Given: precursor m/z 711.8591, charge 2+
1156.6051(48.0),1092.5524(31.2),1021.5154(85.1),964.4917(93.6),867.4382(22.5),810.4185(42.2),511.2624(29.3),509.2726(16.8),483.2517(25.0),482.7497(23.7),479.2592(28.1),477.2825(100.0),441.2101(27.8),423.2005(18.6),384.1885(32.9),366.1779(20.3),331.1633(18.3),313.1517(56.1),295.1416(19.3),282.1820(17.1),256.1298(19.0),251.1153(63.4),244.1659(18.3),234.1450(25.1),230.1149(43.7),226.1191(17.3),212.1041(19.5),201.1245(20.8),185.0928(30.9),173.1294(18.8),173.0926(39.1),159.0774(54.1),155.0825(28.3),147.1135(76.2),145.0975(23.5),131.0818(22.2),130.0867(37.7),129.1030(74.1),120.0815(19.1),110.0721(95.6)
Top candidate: SAATAGPGPGFGFASK
Conf.: confident, 99%
Runners-up: none found
Modified residues: none
Molecular formula: C64H95N17O20
Calculated monoisotopic mass: 1421.6939 Da
Error: +6.8 ppm
Protein match: Phosphatidylinositol 5-phosphate 4-kinase type-2 gamma (PIP4K2C, Q8TBX8)
Organism: Homo sapiens
Order taken from the database: S1-A2, P9-F11, G12-A14
Marked peaks: 964.49 y10, 1021.52 y11, 147.11 y1, 129.10 y1-H2O, 313.15 b4-H2O, 159.08 b2, 230.11 b3, 810.42 y8, 173.09 AT internal, 130.09 y1-NH3, 384.19 b5-H2O, 1092.55 y12, 511.26 y11^2, 155.08 GP internal, 441.21 b6-H2O, 234.15 y2, 483.25 y10^2 iso1, 482.75 y10^2, 145.10 AT-CO internal, 867.44 y9, 131.08 a2, 212.10 b3-H2O, 120.08 immonium F, 331.16 b4, 226.12 AGP internal, 509.27 y5

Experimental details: Sample species: Homo sapiens. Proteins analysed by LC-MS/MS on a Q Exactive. The sample: method: Q Exactive, LC-MS/MS. Fragmentation by HCD.